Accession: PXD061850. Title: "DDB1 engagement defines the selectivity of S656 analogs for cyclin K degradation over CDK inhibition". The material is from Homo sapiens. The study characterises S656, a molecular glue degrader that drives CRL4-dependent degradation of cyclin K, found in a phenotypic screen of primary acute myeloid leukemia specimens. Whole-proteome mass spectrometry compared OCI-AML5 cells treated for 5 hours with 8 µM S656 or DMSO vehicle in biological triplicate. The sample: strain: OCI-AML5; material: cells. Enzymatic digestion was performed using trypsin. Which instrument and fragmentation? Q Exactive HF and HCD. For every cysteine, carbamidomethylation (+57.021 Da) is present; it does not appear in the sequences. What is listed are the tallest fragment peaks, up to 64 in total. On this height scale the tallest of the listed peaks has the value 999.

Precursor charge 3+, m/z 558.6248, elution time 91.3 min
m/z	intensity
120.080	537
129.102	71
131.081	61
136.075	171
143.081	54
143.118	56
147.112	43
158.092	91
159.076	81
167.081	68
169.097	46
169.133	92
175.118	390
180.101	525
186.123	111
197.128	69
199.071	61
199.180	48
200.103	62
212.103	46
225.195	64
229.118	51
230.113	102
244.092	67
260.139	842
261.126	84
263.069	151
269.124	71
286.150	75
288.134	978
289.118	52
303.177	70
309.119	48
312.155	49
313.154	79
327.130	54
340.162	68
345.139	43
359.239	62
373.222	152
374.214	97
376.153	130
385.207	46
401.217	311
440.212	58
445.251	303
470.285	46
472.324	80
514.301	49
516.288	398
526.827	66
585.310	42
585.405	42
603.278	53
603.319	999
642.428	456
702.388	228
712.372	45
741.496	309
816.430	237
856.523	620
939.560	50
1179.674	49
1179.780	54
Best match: [Delta:H(2)C(2)]-NFILDQTNVSAAAQR 85%; something else 15%
Modified residues: an acetaldehyde adduct on the N-terminus; Mass error: -0.4 ppm; Matched intensity: 61%; Cleavages seen: 11 of 14; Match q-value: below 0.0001; Protein: Heterogeneous nuclear ribonucleoprotein U (HNRNPU, Q00839); Position in protein: 576-590; Organism: Homo sapiens; Neutral mass: 1672.853 Da
Fragment ions:
120.080	537	immonium F
129.102	71	?
131.081	61	internal-SA-CO
136.075	171	?
143.081	54	internal-AA
143.118	56	?
147.112	43	?
158.092	91	y1-NH3
159.076	81	internal-SA
167.081	68	?
169.097	46	?
169.133	92	?
175.118	390	y1
180.101	525	?
186.123	111	?
197.128	69	?
199.071	61	?
199.180	48	?
200.103	62	internal-AQ
212.103	46	internal-QT-H2O
225.195	64	?
229.118	51	internal-LD
230.113	102	internal-QT
244.092	67	internal-DQ
260.139	842	a2
261.126	84	?
263.069	151	?
269.124	71	?
286.150	75	y2-NH3
288.134	978	b2
289.118	52	?
303.177	70	y2
309.119	48	?
312.155	49	?
313.154	79	?
327.130	54	internal-DQT-H2O
340.162	68	?
345.139	43	internal-DQT
359.239	62	?
373.222	152	a3
374.214	97	y3
376.153	130	?
385.207	46	?
401.217	311	b3
440.212	58	?
445.251	303	y4
470.285	46	?
472.324	80	?
514.301	49	b4
516.288	398	y5
526.827	66	?
585.310	42	y6-H2O
585.405	42	?
603.278	53	?
603.319	999	y6
642.428	456	?
702.388	228	y7
712.372	45	?
741.496	309	?
816.430	237	y8
856.523	620	?
939.560	50	?
1179.674	49	?
1179.780	54	?